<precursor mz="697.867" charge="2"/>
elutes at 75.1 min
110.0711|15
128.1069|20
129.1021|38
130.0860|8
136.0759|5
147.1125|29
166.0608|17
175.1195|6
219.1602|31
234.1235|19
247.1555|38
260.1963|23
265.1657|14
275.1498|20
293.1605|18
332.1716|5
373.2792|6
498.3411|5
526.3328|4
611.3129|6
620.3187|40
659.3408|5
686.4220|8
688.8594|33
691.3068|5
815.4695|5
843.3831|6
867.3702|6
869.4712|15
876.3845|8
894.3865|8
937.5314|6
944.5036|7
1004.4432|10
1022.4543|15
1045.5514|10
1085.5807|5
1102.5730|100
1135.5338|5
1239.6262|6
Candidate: [+42.0106]-IHGTEEGQQILK
Assignment confidence: 99%
Modified residues: acetylation on the N-terminus
Elemental formula: C60H99N17O21
Protein: Nuclear mitotic apparatus protein 1 (NUMA1, Q14980)
Organism: Homo sapiens
Stretches of unproven order: G7-Q8
Ion assignments: H immonium at 110.07, a1 at 128.11, y1-H2O at 129.10, y1-NH3 at 130.09, y1 at 147.11, y2 at 260.20, a2 at 265.17, b2-H2O at 275.15, b2 at 293.16, b3-H2O at 332.17, y3 at 373.28, y11-H2O 2+ at 611.31, y11 2+ at 620.32, y6 at 686.42, prec-H2O 2+ at 688.86, b6-H2O at 691.31, b8-H2O at 876.38, b8 at 894.39, y8 at 944.50, b9-H2O at 1004.44, b9 at 1022.45, y9 at 1045.55, y10 at 1102.57, b10 at 1135.53, y11 at 1239.63

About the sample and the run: The sample is from Homo sapiens. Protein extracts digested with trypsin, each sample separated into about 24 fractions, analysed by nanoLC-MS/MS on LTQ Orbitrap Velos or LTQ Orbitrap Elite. The enzyme used for digestion was trypsin. Precursor fragmentation: HCD.